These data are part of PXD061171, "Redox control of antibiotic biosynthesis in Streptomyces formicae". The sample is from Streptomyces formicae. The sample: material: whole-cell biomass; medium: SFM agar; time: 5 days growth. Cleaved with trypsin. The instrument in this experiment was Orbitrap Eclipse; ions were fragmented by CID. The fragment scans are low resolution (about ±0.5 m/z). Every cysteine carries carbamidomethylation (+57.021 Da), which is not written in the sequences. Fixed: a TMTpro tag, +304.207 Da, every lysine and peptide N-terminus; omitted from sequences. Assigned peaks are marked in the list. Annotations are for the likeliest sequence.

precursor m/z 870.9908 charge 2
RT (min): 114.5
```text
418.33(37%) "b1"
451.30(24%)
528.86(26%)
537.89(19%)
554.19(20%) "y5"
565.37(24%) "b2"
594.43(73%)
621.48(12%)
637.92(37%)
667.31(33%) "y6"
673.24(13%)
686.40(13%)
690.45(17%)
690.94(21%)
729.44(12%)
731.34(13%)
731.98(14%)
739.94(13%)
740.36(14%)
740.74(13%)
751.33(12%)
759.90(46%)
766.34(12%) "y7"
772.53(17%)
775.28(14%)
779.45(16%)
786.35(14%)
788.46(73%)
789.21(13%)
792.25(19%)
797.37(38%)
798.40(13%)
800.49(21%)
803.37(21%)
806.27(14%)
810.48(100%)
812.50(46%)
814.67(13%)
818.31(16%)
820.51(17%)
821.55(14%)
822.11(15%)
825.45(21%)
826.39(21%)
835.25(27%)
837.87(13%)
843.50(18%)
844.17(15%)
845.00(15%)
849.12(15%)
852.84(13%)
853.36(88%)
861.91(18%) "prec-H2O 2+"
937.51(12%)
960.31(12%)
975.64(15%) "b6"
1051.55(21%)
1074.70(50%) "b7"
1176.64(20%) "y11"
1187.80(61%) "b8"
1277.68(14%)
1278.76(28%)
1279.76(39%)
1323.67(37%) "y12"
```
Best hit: IFPIVTVISDEGF 99%
Molecular formula: C77[13C]7H130N14[15N]2O23 | Theoretical neutral mass: 1739.9670 Da | Share of listed intensity explained: 21% | Backbone bonds with an ion: 5 of 12 | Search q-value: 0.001 | Protein's organism: Streptomyces formicae | Precursor neutral mass: 1739.967 Da | Peptide ends: one end was not made by the enzyme